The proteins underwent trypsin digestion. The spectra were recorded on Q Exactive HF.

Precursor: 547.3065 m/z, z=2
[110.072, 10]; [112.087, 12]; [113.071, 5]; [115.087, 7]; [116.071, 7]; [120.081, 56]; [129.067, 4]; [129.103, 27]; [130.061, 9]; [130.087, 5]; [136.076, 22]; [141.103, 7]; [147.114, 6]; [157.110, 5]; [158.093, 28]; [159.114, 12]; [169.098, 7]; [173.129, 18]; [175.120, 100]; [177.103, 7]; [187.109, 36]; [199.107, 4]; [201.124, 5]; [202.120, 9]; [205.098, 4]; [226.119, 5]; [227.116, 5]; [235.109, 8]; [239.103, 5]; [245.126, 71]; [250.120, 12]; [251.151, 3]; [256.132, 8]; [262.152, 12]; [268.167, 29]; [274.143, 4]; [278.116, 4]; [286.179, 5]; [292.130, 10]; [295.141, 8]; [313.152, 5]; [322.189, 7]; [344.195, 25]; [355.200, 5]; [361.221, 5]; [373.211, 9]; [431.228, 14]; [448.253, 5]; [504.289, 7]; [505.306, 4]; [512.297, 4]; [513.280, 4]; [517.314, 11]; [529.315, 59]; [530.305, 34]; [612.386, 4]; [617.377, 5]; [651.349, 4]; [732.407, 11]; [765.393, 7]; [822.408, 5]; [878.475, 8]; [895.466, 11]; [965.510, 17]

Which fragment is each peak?
175.120 [y1 +R] | 322.189 [y2 +F] | 651.349 [y5 +SIE] | 765.393 [y6 +N] | 878.475 [y7 +L] | 965.510 [y8 +S] | 157.110 [y1-18] | 158.093 [y1-17] | 431.228 [y7-17^2] | 199.107 [b2-17] | 112.087 [immonium R-17] | 120.081 [immonium F]

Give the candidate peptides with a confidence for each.
KSLNSIEFR
Conf.: firm, 99%